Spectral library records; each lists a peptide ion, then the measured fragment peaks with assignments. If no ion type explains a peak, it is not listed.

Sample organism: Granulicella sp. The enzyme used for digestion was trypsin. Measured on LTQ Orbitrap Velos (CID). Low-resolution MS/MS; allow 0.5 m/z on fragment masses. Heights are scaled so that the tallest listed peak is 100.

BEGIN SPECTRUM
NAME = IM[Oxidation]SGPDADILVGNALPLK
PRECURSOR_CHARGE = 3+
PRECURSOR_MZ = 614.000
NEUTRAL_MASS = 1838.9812
| m/z | Height | Annotation |
| :--- | :--- | :--- |
| 357.18 | 37 | y3 |
| 358.08 | 12 | y3 isotope |
| 458.75 | 8 | b9^2+ |
| 470.36 | 21 | y4 |
| 471.46 | 6 | y4 isotope |
| 515.18 | 31 | b10^2+ |
| 564.96 | 30 | b11^2+ |
| 655.50 | 8 | y6 |
| 686.01 | 100 | b14^2+ |
| 712.52 | 29 | y7 |
| 713.46 | 17 | y7 isotope |
| 742.47 | 56 | b15^2+ |
| 803.29 | 5 | b8 |
| 811.54 | 12 | y8 |
| 847.84 | 9 | b17^2+ |
| 916.52 | 9 | b9 |
| 1128.69 | 4 | b11 |
| 1370.66 | 6 | b14 |
END SPECTRUM
Confidence in the match: high, 98%